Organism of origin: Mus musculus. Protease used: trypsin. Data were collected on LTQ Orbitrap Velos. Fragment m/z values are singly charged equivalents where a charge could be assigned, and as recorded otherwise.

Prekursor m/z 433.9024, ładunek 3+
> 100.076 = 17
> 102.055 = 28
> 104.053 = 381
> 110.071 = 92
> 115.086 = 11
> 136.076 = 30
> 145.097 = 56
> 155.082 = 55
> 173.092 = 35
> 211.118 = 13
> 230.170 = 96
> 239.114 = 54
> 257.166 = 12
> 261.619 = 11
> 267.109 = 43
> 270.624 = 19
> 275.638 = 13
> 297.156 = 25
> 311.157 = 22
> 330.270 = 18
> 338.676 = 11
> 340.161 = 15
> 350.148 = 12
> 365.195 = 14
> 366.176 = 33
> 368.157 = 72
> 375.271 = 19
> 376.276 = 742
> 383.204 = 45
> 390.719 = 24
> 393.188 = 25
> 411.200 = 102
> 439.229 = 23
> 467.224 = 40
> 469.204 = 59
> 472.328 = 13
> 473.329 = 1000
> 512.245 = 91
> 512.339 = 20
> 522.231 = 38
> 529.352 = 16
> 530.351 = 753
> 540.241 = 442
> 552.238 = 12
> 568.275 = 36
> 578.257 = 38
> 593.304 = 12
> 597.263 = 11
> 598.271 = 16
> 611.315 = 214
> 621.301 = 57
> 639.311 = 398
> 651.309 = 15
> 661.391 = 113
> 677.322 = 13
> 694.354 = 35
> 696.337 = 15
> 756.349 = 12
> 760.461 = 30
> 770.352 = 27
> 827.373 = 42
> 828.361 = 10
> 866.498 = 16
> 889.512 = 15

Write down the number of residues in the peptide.
A total of 10 residues.

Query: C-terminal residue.
K = lysine.

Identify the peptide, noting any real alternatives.
ATTHEVMGPK(tmt)
Certainty: confident, 99%

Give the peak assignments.
102.055 → E immonium
104.053 → M immonium
110.071 → H immonium
145.097 → a2
155.082 → b2-H2O
173.092 → b2
211.118 → int TH-CO
230.170 → intact tag
239.114 → int TH
257.166 → y3-NH3^2
261.619 → b5-H2O^2
267.109 → int HE
270.624 → b5^2
311.157 → b6-H2O^2
340.161 → int TTH
350.148 → int THE-H2O
366.176 → int HEV
368.157 → int THE
376.276 → y1
383.204 → a4
393.188 → b4-H2O
411.200 → b4
467.224 → int THEV
469.204 → int TTHE
473.329 → y2
512.245 → a5
512.339 → y3-H2O
522.231 → b5-H2O
530.351 → y3
540.241 → b5
611.315 → a6
621.301 → b6-H2O
639.311 → b6
661.391 → y4
760.461 → y5
770.352 → b7
827.373 → b8